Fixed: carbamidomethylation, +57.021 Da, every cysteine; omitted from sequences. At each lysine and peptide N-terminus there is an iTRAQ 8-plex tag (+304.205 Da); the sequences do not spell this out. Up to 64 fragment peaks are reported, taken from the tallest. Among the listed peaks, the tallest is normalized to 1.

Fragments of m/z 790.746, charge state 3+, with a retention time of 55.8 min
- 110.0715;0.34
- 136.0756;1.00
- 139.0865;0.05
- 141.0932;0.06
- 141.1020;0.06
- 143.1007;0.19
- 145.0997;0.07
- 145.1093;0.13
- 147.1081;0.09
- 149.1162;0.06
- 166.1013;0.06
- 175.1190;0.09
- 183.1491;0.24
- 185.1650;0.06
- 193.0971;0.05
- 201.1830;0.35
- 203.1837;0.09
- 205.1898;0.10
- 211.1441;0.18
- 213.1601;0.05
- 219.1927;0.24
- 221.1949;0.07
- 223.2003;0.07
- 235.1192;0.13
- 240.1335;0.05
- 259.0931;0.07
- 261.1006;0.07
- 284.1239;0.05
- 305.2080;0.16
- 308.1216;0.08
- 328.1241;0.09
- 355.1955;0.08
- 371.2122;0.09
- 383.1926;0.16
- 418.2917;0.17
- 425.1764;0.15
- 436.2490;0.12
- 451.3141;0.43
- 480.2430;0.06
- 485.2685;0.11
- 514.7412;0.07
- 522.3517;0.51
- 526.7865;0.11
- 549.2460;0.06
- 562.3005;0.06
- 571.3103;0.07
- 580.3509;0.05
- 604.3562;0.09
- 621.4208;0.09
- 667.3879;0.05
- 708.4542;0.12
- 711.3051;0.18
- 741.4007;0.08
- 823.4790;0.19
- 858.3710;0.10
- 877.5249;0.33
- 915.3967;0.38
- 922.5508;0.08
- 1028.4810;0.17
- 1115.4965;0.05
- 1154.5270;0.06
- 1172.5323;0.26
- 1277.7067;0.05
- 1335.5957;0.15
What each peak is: 451.3141 is y1+ +K, 522.3517 is y2+ +A, 621.4208 is y3+ +V, 708.4542 is y4+ +S, 823.4790 is y5+ +D, 922.5508 is y6+ +V, 436.2490 is b1+ +M, 711.3051 is b3+ +CD, 858.3710 is b4+ +F, 915.3967 is b5+ +G, 1028.4810 is b6+ +I, 1115.4965 is b7+ +S, 1172.5323 is b8+ +G, 1335.5957 is b9+ +Y, 1154.5270 is b8-H2O+, 185.1650 is LV-CO internal, 213.1601 is LV internal, 308.1216 is SGY internal, 136.0756 is imm(Y)
Suggested sequence: MCDFGISGYLVDSVAK - 99%
Mods: only the fixed ones | Elemental formula: C91[13C]14H168N24[15N]2O31S2 | Cleavages seen: 14 of 15 | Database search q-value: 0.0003 | Observed mass: 2369.216 Da | Residues whose order the peaks leave open: C2-D3

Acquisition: The digesting enzyme was trypsin. Data were collected on Q Exactive.